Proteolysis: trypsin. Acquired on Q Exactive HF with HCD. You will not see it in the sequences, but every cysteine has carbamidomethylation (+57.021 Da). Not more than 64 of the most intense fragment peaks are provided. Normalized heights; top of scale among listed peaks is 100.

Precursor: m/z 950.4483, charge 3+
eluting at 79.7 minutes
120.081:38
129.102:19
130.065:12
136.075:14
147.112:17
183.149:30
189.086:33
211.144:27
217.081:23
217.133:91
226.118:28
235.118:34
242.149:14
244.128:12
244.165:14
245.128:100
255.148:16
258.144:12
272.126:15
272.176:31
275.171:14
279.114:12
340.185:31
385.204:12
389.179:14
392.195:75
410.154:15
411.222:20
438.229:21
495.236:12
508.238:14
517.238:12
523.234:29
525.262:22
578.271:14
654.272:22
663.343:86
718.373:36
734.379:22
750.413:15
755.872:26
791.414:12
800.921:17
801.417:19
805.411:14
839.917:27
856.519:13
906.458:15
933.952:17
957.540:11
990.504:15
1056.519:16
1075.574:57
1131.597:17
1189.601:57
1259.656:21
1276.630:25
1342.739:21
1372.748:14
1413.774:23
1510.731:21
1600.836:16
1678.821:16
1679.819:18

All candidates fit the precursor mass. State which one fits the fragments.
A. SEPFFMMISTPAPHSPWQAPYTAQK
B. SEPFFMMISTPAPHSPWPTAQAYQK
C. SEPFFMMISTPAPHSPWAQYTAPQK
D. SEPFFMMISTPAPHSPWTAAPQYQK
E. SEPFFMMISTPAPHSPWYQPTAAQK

D, i.e. SEPFFMMISTPAPHSPWTAAPQYQK. Matching the b and y ions to the spectrum gives 12 for A, 13 for B, 12 for C, 16 for D and 12 for E.

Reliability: 0.99
Matched peaks:
* 120.081 = imm(F)
* 129.102 = y1-H2O
* 136.075 = imm(Y)
* 147.112 = y1
* 189.086 = a2
* 217.081 = b2
* 226.118 = int. TAA-H2O
* 244.128 = int. TAA
* 258.144 = y2-NH3
* 275.171 = y2
* 389.179 = int. PQY
* 392.195 = int. PFF
* 410.154 = int. FMM
* 438.229 = y3
* 517.238 = int. PQYQ
* 523.234 = int. PFFM
* 654.272 = int. PFFMM
* 663.343 = y5
* 734.379 = y6
* 755.872 = y13^2+
* 805.411 = y7
* 839.917 = y15^2+
* 906.458 = y8
* 933.952 = y17^2+
* 990.504 = y18^2+
* 1189.601 = y10
* 1276.630 = y11
* 1510.731 = y13
* 1678.821 = y15
* 1679.819 = y15 iso1